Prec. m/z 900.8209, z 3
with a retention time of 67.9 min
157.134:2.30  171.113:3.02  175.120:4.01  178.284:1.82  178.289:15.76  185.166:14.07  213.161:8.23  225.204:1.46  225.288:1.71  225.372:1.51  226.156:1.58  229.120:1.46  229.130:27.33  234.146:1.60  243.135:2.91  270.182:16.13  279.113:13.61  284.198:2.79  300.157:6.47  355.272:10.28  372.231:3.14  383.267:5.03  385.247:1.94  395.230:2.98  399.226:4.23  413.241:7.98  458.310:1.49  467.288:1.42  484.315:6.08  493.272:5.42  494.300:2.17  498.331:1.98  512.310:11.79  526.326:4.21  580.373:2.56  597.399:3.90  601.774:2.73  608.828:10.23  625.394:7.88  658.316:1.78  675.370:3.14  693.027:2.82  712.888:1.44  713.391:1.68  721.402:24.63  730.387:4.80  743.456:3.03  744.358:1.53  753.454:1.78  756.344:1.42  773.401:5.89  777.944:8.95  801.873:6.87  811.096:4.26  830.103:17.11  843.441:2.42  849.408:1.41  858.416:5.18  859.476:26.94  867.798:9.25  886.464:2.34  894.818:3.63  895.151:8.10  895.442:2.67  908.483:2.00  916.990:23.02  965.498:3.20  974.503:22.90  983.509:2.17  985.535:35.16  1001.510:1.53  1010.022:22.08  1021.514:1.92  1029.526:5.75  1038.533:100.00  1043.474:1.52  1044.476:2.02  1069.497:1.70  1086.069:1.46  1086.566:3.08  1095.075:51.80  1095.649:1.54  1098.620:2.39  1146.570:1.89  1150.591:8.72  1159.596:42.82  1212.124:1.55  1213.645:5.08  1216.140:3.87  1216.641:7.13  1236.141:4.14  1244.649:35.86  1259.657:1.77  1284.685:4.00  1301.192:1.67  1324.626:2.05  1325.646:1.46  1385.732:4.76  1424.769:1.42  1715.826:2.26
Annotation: internal-LG (171.113), y1+ (175.120), a2+ (185.166), b2+ (213.161), internal-PK (226.156), y2-NH3+ (229.130), internal-LE (243.135), b3+ (270.182), internal-LGL (284.198), internal-GLE (300.157), a4+ (355.272), y6++ (372.231), b4+ (383.267), internal-LGLE (413.241), y4+ (458.310), a5+ (484.315), b5-H2O+ (494.300), b5+ (512.310), a6+ (597.399), y10++ (608.828), b6+ (625.394), y12-NH3++ (712.888), y12-NH3++ isotope (713.391), y12++ (721.402), y6+ (743.456), b8+ (753.454), y13++ (777.944), y21+++ (811.096), y22+++ (830.103), y14++ (859.476), y23+++ (867.798), precursor-H2O+++ (894.818), precursor-NH3+++ (895.151), y15-NH3++ (908.483), y15++ (916.990), b10-H2O+ (965.498), y16++ (974.503), b10+ (983.509), y17-NH3++ (1001.510), y17++ (1010.022), y18-H2O++ (1029.526), y18++ (1038.533), y19-H2O++ (1086.069), y19-NH3++ (1086.566), y19++ (1095.075), b11+ (1146.570), y20-H2O++ (1150.591), y20++ (1159.596), y21++ (1216.140), y10+ (1216.641), y22-NH3++ (1236.141), y22++ (1244.649), b12+ (1259.657), y23++ (1301.192), y12-NH3+ (1424.769)
Sequence: VLGLELGADDYLPKPFNDRELVAR, probability 0.99
PTMs: none
Cleavages seen: 16 of 23
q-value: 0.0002
Source protein: Transcriptional regulatory protein CpxR (cpxR, P0AE89)
Species: Escherichia coli
Precursor neutral mass: 2699.441 Da
Order not fixed by the main ion series: P13-K14, P15-D18, R19-E20, L21-A23

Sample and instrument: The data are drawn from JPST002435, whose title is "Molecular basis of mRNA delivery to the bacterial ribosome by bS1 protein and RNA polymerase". In terms of species, the sample is from Escherichia coli. Sample conditions: fraction: peptide SEC fraction 7. The enzyme used for digestion was trypsin. Fragment spectra were generated by HCD and measured on Orbitrap Fusion Lumos.